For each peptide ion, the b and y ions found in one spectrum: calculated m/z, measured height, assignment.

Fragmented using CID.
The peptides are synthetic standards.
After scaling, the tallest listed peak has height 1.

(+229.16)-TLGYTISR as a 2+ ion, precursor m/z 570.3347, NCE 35
[175.119, 0.53] y1+
[238.645, 0.01] y4++
[262.151, 0.05] y2+
[320.177, 0.01] y5++
[331.218, 0.44] b1+
[348.687, 0.01] y6++
[375.235, 0.19] y3+
[444.302, 0.40] b2+
[476.283, 0.20] y4+
[501.323, 0.30] b3+
[639.346, 0.12] y5+
[664.387, 0.52] b4+
[696.367, 0.64] y6+
[765.434, 1.00] b5+
[809.452, 0.69] y7+
[878.518, 0.64] b6+
[965.551, 0.84] b7+

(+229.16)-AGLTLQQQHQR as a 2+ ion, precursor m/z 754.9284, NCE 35
[301.207, 0.40] b1+
[303.178, 0.15] y2+
[358.229, 0.50] b2+
[440.236, 0.29] y3+
[469.252, 0.01] y7++
[471.313, 0.66] b3+
[519.776, 0.02] y8++
[568.295, 0.34] y4+
[572.361, 0.74] b4+
[576.318, 0.03] y9++
[603.843, 0.41] b9++
[604.828, 0.15] y10++
[667.873, 0.66] b10++
[685.445, 0.49] b5+
[696.354, 0.42] y5+
[813.503, 0.61] b6+
[824.412, 0.61] y6+
[937.496, 0.57] y7+
[941.562, 0.47] b7+
[1038.544, 1.00] y8+
[1069.620, 0.72] b8+
[1151.628, 0.25] y9+
[1206.679, 0.34] b9+
[1208.649, 0.85] y10+
[1334.738, 0.42] b10+

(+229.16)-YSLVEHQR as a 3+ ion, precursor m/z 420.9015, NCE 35
[175.119, 0.07] y1+
[220.622, 0.22] y3++
[285.143, 0.06] y4++
[303.178, 0.24] y2+
[334.677, 0.09] y5++
[391.219, 0.11] y6++
[393.234, 0.05] b1+
[440.236, 0.56] y3+
[479.763, 0.11] b6++
[480.266, 0.24] b2+
[543.793, 0.07] b7++
[569.279, 1.00] y4+
[593.350, 0.62] b3+
[668.347, 0.12] y5+
[692.418, 0.15] b4+
[781.432, 0.01] y6+
[821.461, 0.08] b5+

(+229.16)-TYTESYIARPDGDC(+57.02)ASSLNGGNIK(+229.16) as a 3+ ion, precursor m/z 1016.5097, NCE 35
[331.218, 0.02] b1+
[376.276, 0.08] y1+
[489.360, 0.03] y2+
[494.281, 0.03] b2+
[595.329, 0.03] b3+
[603.403, 0.03] y3+
[657.848, 0.11] b9++
[660.424, 0.04] y4+
[706.375, 0.02] b10++
[717.446, 0.08] y5+
[724.371, 0.08] b4+
[763.888, 1.00] b11++
[792.399, 0.03] b12++
[811.404, 0.03] b5+
[831.489, 0.08] y6+
[849.912, 0.56] b13++
[867.420, 0.02] y15++
[929.928, 0.02] b14++
[944.573, 0.05] y7+
[945.470, 0.05] y16++
[965.446, 0.05] b15++
[974.467, 0.11] b6+
[980.989, 0.07] y17++
[1031.605, 0.03] y8+
[1037.531, 0.01] y18++
[1052.478, 0.03] b17++
[1087.551, 0.07] b7+
[1109.020, 0.01] b18++
[1118.637, 0.05] y9+
[1158.588, 0.04] b8+
[1162.579, 0.10] y20++
[1166.042, 0.08] b19++
[1189.674, 0.03] y10+
[1194.552, 0.03] b20++
[1223.063, 0.01] b21++
[1227.100, 0.04] y21++
[1277.624, 0.06] y22++
[1280.085, 0.03] b22++
[1314.689, 0.05] b9+
[1336.627, 0.06] b23++
[1349.704, 0.18] y11+
[1359.156, 0.04] y23++
[1464.731, 0.01] y12+
[1521.753, 0.22] y13+
[1526.769, 0.04] b11+
[1698.817, 0.02] b13+
[1733.833, 0.02] y15+

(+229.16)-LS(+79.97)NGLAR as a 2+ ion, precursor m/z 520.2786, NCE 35
[175.119, 0.33] y1+
[246.156, 0.22] y2+
[343.254, 0.20] b1+
[349.155, 0.03] y6++
[359.240, 0.14] y3+
[416.262, 0.19] y4+
[510.253, 0.29] b2+
[530.305, 1.00] y5+
[624.296, 0.05] b3+
[681.317, 0.15] b4+
[697.303, 0.16] y6+
[794.401, 0.33] b5+
[865.438, 0.37] b6+

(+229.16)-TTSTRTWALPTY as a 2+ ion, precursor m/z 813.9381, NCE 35
[283.129, 0.08] y2+
[331.218, 0.05] b1+
[380.182, 0.35] y3+
[432.266, 0.03] b2+
[439.251, 0.01] b6++
[493.266, 0.07] y4+
[519.298, 0.02] b3+
[532.290, 0.08] b7++
[567.809, 0.33] b8++
[620.345, 0.02] b4+
[624.351, 0.87] b9++
[672.877, 0.17] b10++
[723.401, 0.72] b11++
[750.382, 0.02] y6+
[776.446, 0.06] b5+
[877.494, 0.04] b6+
[1007.531, 0.03] y8+
[1063.573, 0.05] b7+
[1108.579, 0.05] y9+
[1134.610, 0.23] b8+
[1195.611, 0.08] y10+
[1247.695, 1.00] b9+
[1296.658, 0.17] y11+

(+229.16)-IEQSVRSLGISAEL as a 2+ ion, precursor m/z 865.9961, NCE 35
[343.254, 0.06] b1+
[472.297, 0.10] b2+
[473.272, 0.03] y9++
[515.298, 0.03] b7++
[571.840, 0.04] b8++
[600.355, 0.18] b3+
[630.351, 0.02] y12++
[656.893, 0.20] b10++
[687.387, 0.06] b4+
[694.873, 0.01] y13++
[700.409, 0.26] b11++
[702.403, 0.01] y7+
[735.927, 0.20] b12++
[786.456, 0.32] b5+
[789.435, 0.02] y8+
[800.449, 1.00] b13++
[942.557, 0.04] b6+
[945.536, 0.04] y9+
[1029.589, 0.02] b7+
[1044.605, 0.04] y10+
[1131.637, 0.06] y11+
[1142.673, 0.05] b8+
[1199.695, 0.04] b9+
[1259.695, 0.10] y12+
[1312.779, 0.06] b10+
[1388.738, 0.12] y13+
[1399.811, 0.01] b11+
[1470.848, 0.02] b12+

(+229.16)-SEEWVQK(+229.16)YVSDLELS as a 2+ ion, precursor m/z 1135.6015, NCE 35
[446.245, 0.03] b2+
[461.261, 0.01] y4+
[575.287, 0.07] b3+
[576.288, 0.03] y5+
[673.379, 0.07] b7++
[705.888, 0.02] y10++
[754.911, 0.20] b8++
[761.367, 0.05] b4+
[762.388, 0.05] y7+
[804.445, 0.35] b9++
[847.961, 0.09] b10++
[848.461, 0.04] y12++
[860.435, 0.22] b5+
[905.475, 1.00] b11++
[912.983, 0.03] y13++
[925.451, 0.08] y8+
[962.017, 0.36] b12++
[977.504, 0.03] y14++
[988.494, 0.09] b6+
[1026.538, 0.51] b13++
[1083.080, 0.62] b14++
[1282.709, 0.04] y9+
[1345.752, 0.04] b7+
[1410.768, 0.03] y10+
[1508.815, 0.05] b8+
[1509.836, 0.04] y11+
[1607.883, 0.05] b9+
[1695.916, 0.03] y12+
[1824.958, 0.02] y13+

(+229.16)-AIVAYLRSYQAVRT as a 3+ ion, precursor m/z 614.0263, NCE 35
[276.167, 0.03] y2+
[301.207, 0.07] b1+
[375.235, 0.03] y3+
[414.291, 0.10] b2+
[446.272, 0.07] y4+
[490.767, 0.03] y8++
[508.826, 0.16] b7++
[513.360, 0.22] b3+
[547.309, 0.04] y9++
[552.342, 0.05] b8++
[574.331, 1.00] y5+
[584.397, 0.55] b4+
[628.841, 0.04] y10++
[633.874, 0.07] b9++
[664.359, 0.04] y11++
[697.903, 0.37] b10++
[713.894, 0.14] y12++
[733.422, 0.60] b11++
[737.394, 0.11] y6+
[747.460, 0.27] b5+
[770.436, 0.18] y13++
[782.956, 0.22] b12++
[824.426, 0.25] y7+
[860.544, 0.07] b6+